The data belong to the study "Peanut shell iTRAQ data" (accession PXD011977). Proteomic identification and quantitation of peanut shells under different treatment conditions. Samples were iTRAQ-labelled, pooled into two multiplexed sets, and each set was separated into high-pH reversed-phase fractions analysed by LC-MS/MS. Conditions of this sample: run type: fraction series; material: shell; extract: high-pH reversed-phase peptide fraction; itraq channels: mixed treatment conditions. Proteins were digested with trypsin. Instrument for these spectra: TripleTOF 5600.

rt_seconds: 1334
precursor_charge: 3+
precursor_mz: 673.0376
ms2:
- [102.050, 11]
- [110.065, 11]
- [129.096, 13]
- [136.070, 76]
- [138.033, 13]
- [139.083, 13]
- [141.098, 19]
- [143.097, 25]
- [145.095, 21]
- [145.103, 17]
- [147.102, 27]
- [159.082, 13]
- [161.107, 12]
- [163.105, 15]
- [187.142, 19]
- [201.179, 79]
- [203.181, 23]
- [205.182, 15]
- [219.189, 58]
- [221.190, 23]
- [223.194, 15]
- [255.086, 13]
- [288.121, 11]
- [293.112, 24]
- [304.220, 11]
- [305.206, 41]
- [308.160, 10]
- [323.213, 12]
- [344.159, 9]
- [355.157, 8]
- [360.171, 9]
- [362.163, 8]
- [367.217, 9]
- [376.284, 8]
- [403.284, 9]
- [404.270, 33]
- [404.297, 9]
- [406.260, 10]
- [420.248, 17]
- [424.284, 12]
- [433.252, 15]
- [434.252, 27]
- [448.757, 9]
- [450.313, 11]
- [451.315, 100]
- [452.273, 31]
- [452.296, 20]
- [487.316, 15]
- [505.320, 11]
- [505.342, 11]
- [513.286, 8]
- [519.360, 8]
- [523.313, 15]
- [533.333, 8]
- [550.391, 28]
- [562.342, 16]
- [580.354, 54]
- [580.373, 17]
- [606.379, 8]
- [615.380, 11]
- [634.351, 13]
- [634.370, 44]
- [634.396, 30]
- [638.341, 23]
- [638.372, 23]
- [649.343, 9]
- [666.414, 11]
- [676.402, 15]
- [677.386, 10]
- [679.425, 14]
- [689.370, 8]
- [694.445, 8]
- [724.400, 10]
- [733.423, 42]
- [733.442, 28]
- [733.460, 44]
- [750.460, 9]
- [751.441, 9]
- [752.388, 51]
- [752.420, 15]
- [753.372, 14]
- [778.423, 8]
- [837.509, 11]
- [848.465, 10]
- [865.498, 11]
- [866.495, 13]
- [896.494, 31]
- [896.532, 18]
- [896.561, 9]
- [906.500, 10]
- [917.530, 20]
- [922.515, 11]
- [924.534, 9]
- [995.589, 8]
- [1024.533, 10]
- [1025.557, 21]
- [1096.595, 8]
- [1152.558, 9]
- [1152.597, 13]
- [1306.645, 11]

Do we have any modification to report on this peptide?
Yes, the peptide carries an iTRAQ 8-plex tag on the N-terminus and an iTRAQ 8-plex tag on K13.

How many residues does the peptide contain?
Residues: 13.

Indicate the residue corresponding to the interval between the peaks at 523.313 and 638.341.
Gap of 115.028 observed, consistent with residue mass 115.027 for aspartate (D).

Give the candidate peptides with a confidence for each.
(+304.21)-FADNLGDDATIEK(+304.21)
Probability: 99%
Not ruled out: none

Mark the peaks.
424.284 a1
451.315 y1
452.273 b1
523.313 b2
562.342 y2-18
580.354 y2
638.341 b3
676.402 y3-17
752.388 b4
1152.558 b8
1152.597 y8

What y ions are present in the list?
y1, y2 and y8.

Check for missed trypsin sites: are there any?
There are none.

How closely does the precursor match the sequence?
That is an error of +14.1 ppm, since the calculated m/z is 673.0281.

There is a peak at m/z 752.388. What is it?
Ion: b4. m/z: 752.388. Corresponds to the first 4 residues (FADN), charge 1+.